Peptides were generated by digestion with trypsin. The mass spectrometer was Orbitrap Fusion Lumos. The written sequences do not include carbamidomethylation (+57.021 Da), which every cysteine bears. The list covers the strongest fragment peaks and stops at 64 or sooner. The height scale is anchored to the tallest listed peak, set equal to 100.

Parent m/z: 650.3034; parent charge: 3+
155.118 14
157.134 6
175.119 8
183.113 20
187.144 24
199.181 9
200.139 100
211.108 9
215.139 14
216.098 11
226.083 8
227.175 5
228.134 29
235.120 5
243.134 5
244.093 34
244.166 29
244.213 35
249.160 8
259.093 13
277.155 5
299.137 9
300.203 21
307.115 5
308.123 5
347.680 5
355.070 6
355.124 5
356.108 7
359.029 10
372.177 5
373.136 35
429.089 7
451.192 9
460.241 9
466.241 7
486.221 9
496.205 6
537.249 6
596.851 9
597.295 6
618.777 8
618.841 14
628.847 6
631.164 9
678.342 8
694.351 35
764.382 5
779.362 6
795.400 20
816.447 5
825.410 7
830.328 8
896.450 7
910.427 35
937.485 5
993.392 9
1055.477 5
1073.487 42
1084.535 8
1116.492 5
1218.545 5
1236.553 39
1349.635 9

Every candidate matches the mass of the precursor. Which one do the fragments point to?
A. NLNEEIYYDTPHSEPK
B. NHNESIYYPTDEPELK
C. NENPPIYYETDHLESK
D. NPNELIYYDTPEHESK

Select A (NLNEEIYYDTPHSEPK).

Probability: 0.99
Fragment matches:
- 200.139: a_2
- 211.108: b_2-NH3
- 215.139: int EI-CO
- 216.098: int NE-CO
- 226.083: int NE-H2O
- 228.134: b_2
- 235.120: int PH
- 243.134: int EI
- 244.093: int NE
- 244.166: y_2
- 249.160: int IY-CO
- 259.093: int EE
- 277.155: int IY
- 347.680: y_6^2
- 355.124: int NEE-H2O
- 372.177: int EEI
- 373.136: int NEE
- 451.192: int DTPH
- 460.241: y_4
- 486.221: int LNEE
- 537.249: y_9^2
- 597.295: y_5
- 618.777: y_10^2
- 694.351: y_6
- 795.400: y_7
- 910.427: y_8
- 1055.477: y_9-H2O
- 1073.487: y_9
- 1218.545: y_10-H2O
- 1236.553: y_10
- 1349.635: y_11